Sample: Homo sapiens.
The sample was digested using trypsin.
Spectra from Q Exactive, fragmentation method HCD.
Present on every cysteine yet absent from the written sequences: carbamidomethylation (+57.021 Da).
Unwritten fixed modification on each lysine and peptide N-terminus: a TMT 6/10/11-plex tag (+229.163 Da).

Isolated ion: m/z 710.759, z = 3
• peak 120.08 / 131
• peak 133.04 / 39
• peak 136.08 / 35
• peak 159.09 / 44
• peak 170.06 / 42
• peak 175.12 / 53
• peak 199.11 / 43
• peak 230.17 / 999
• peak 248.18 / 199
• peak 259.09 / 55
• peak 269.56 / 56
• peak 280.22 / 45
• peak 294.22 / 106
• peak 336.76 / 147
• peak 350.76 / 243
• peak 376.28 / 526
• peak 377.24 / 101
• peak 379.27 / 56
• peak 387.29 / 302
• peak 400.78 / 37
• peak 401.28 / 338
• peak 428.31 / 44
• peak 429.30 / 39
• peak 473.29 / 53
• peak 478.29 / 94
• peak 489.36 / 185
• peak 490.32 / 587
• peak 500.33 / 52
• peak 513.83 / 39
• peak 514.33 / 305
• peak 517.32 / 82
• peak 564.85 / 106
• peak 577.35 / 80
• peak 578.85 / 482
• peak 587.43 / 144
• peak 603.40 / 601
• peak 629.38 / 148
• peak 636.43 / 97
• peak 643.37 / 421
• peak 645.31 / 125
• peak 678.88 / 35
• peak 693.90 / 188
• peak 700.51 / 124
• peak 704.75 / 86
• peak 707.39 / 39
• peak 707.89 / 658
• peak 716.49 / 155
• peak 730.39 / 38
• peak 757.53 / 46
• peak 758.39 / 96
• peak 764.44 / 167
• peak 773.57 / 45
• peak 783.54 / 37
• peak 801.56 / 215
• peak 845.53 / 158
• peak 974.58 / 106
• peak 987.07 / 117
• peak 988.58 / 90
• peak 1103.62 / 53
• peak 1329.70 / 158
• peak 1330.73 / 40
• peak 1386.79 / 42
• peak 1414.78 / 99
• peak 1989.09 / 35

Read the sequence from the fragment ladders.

The 3+ precursor at m/z 710.759 corresponds to a neutral mass of 2129.255 Da.

y fragments, read from the C-terminus, starting with one water and one proton (19.018):
y1 376.28: +357.26 = K(+229.16)
y2 490.32: +114.04 = N
y3 603.40: +113.08 = L/I
y4 716.49: +113.09 = L/I
y5 845.53: +129.04 = E
y6 974.58: +129.05 = E
y7 1103.62: +129.04 = E
y9 1329.70: +226.08 = a gap that fits E + P (order open)
Going from the last y ion to the whole peptide (MH+): 800.56 = an unread stretch

b series, N-terminal residue first, counted from a proton (1.007):
b1 587.43: +586.42 = K(+229.16) with the terminal +229.16
b2 700.51: +113.08 = L/I
b3 801.56: +101.05 = T
b(n) 1414.78: +613.22 = an unread stretch

Combined: KLT(226.08 Da)EEELLNK. These steps give only the mass of each gap. Leu and Ile weigh the same, so both are written L.

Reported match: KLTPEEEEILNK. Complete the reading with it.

- PE: calculated 226.095, observed 226.08
The peptide's calculated mass is 2129.255 Da.

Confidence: confident
Ions assigned:
int TP	199.11
tag ion	230.17
int EE	259.09
b1^2+	294.22
b2^2+	350.76
y1	376.28
b3^2+	401.28
y2-17	473.29
y2	490.32
b5^2+	514.33
b6^2+	578.85
b1	587.43
y3	603.40
b7^2+	643.37
b2	700.51
prec-18^3+	704.75
b8^2+	707.89
y4	716.49
b9^2+	764.44
a3	773.57
b3-18	783.54
b3	801.56
y5	845.53
y6	974.58
y7	1103.62
y9	1329.70
a8	1386.79
b8	1414.78